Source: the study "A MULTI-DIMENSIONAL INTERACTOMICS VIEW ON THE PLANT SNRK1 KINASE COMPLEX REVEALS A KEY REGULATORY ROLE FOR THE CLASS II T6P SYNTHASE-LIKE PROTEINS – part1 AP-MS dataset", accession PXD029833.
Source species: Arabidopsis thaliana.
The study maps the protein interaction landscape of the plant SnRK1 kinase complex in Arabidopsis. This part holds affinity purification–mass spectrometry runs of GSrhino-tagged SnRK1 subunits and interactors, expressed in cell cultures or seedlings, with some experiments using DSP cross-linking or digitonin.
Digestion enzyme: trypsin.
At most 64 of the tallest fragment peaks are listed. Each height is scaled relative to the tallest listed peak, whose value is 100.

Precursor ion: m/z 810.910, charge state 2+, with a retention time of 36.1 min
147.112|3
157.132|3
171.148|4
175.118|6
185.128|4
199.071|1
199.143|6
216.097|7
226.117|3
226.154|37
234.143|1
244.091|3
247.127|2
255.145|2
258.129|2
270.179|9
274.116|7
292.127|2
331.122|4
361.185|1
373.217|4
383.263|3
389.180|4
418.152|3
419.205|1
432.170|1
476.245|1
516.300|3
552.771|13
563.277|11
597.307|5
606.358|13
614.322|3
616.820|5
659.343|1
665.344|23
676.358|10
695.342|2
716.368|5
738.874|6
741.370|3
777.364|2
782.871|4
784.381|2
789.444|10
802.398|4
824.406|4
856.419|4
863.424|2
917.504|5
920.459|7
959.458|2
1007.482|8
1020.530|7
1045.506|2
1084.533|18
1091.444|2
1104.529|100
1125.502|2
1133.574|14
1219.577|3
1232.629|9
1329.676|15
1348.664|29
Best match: GSFPKPSGFGAGTSAPR (prob. 0.99)
PTMs: none | Elemental formula: C72H109N21O22 | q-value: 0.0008 | Measured neutral mass: 1619.805 Da
Annotation:
147.112|3 [?]
157.132|3 [?]
171.148|4 [?]
175.118|6 [y1]
185.128|4 [?]
199.071|1 [?]
199.143|6 [?]
216.097|7 [?]
226.117|3 [?]
226.154|37 [internal-PK]
234.143|1 [?]
244.091|3 [?]
247.127|2 [?]
255.145|2 [y2-NH3]
258.129|2 [?]
270.179|9 [?]
274.116|7 [b3-H2O]
292.127|2 [b3]
331.122|4 [?]
361.185|1 [a4]
373.217|4 [?]
383.263|3 [?]
389.180|4 [b4]
418.152|3 [?]
419.205|1 [?]
432.170|1 [?]
476.245|1 [?]
516.300|3 [?]
552.771|13 [y12(2+)]
563.277|11 [?]
597.307|5 [b6-NH3]
606.358|13 [?]
614.322|3 [b6]
616.820|5 [y13(2+)]
659.343|1 [y7]
665.344|23 [y14(2+)]
676.358|10 [?]
695.342|2 [?]
716.368|5 [y8]
738.874|6 [y15(2+)]
741.370|3 [?]
777.364|2 [?]
782.871|4 [?]
784.381|2 [?]
789.444|10 [?]
802.398|4 [parent-NH3(2+)]
824.406|4 [?]
856.419|4 [?]
863.424|2 [y9]
917.504|5 [?]
920.459|7 [y10]
959.458|2 [?]
1007.482|8 [y11]
1020.530|7 [?]
1045.506|2 [?]
1084.533|18 [?]
1091.444|2 [?]
1104.529|100 [y12]
1125.502|2 [?]
1133.574|14 [?]
1219.577|3 [?]
1232.629|9 [y13]
1329.676|15 [y14]
1348.664|29 [?]